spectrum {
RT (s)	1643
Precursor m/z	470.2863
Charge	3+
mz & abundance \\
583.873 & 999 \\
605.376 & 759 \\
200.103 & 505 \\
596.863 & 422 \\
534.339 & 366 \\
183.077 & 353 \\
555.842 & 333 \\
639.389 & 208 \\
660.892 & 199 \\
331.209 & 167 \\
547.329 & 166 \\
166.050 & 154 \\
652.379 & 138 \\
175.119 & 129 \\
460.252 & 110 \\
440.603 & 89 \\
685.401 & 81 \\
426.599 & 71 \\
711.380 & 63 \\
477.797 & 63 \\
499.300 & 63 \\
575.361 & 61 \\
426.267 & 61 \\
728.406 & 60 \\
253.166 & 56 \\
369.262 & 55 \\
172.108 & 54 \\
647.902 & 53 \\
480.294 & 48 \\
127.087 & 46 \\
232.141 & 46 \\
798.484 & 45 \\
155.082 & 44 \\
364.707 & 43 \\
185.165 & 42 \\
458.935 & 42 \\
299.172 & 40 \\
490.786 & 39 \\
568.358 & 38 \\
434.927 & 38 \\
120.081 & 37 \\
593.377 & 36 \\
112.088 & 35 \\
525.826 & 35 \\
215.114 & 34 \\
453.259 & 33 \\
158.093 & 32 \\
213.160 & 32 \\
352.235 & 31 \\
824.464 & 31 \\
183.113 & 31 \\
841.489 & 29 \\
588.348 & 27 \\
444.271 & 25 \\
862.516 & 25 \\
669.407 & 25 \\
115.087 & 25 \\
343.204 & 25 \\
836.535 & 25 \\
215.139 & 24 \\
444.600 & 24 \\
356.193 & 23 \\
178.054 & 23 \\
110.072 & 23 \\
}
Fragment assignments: 175.12 y1 | 232.14 y2 | 331.21 y3 | 460.25 y4 | 728.41 y6 | 364.71 y6++ | 841.49 y7 | 499.30 y8++ | 555.84 y9++ | 605.38 y10++ | 669.41 y11++ | 200.10 b2 | 299.17 b3 | 568.36 b5 | 158.09 y1-NH3 | 215.11 y2-NH3 | 711.38 y6-NH3 | 356.19 y6-NH3++ | 824.46 y7-NH3 | 490.79 y8-NH3++ | 547.33 y9-NH3++ | 596.86 y10-NH3++ | 660.89 y11-NH3++ | 183.08 b2-NH3 | 172.11 a2 | 185.17 internal VL-CO | 213.16 internal VL | 369.26 internal VLR | 112.09 immonium R-NH3
Rank 1: AQVLRLPK(carb)EVGR
ID confidence: moderate

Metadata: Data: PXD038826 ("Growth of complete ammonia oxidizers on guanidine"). Species: Candidatus Nitrospira inopinata. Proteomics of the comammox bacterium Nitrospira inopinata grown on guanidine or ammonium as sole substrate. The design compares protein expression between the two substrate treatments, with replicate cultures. Digestion of the proteins employed trypsin. The fragmentation method was HCD, and the measurements were made on Q Exactive HF.